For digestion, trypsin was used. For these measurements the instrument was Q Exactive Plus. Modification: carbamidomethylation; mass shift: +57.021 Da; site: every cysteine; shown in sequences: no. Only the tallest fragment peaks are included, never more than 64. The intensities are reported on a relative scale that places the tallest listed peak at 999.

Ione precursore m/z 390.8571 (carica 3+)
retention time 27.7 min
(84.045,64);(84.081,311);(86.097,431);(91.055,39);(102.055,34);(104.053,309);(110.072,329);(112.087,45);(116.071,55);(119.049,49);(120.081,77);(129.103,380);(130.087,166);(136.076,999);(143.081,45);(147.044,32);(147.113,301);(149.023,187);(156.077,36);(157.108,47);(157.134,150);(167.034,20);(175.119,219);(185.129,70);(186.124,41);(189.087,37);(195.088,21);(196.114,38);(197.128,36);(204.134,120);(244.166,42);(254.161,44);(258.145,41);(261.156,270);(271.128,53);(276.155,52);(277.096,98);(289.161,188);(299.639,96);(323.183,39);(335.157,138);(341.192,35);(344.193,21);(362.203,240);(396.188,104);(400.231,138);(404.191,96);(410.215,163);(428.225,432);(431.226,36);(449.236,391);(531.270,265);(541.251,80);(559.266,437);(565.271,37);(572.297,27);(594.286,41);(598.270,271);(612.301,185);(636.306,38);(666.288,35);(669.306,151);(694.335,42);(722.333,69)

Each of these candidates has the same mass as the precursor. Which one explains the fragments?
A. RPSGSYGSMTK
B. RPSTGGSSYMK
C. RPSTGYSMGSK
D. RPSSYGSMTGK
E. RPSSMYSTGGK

Candidate E, RPSSMYSTGGK. Matched fragment ions of the b and y series: 3 for A, 3 for B, 3 for C, 5 for D and 11 for E.

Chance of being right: 0.99
Annotation: 84.081 is imm. K-NH3, 104.053 is imm. M, 112.087 is imm. R-NH3, 129.103 is y(1)-H2O, 130.087 is y(1)-NH3, 136.076 is imm. Y, 147.113 is y(1), 186.124 is y(2)-H2O, 189.087 is ST internal, 204.134 is y(2), 254.161 is b(2), 261.156 is y(3), 271.128 is b(5)-H2O^2, 323.183 is b(3)-H2O, 341.192 is b(3), 344.193 is y(4)-H2O, 362.203 is y(4), 400.231 is a(4), 410.215 is b(4)-H2O, 428.225 is b(4), 431.226 is y(5)-H2O, 449.236 is y(5), 531.270 is a(5), 541.251 is b(5)-H2O, 559.266 is b(5), 594.286 is y(6)-H2O, 612.301 is y(6), 694.335 is a(6), 722.333 is b(6)